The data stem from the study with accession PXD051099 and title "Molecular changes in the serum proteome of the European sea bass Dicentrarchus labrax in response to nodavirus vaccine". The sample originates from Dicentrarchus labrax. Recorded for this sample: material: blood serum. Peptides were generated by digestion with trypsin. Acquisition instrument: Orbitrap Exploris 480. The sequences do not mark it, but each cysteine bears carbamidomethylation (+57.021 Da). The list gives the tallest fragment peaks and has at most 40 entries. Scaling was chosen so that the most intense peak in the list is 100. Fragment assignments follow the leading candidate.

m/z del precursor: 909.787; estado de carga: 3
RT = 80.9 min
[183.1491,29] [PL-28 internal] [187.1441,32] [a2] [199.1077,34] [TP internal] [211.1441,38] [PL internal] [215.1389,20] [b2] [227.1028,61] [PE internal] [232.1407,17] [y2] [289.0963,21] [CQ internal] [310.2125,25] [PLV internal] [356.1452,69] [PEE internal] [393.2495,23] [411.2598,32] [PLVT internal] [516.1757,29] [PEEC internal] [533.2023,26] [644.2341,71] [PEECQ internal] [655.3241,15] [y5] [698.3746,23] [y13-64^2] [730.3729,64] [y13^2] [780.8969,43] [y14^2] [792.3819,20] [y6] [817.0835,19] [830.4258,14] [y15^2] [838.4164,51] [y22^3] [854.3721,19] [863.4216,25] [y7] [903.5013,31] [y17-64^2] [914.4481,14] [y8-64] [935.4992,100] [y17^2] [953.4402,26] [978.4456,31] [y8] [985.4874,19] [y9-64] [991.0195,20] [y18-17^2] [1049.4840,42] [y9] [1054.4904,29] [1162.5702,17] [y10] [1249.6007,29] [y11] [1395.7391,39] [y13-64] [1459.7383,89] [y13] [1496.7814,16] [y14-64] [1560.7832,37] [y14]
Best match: LTPEECQPLVTPLSLADAHM[+15.9949]LYGR (98%)
Chemical formula: C119H191N31O38S2 | Backbone bonds with an ion: 13 of 23 | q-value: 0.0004 | Protein match: Apolipoprotein M (LOC127358085, A0A8P4G5L4) | Location: 21-44 | Precursor neutral mass: 2726.339 Da | Residues whose order the peaks leave open: L1-T2, P3-Q7, P8-L9, P12-L13, M20-Y22, G23-R24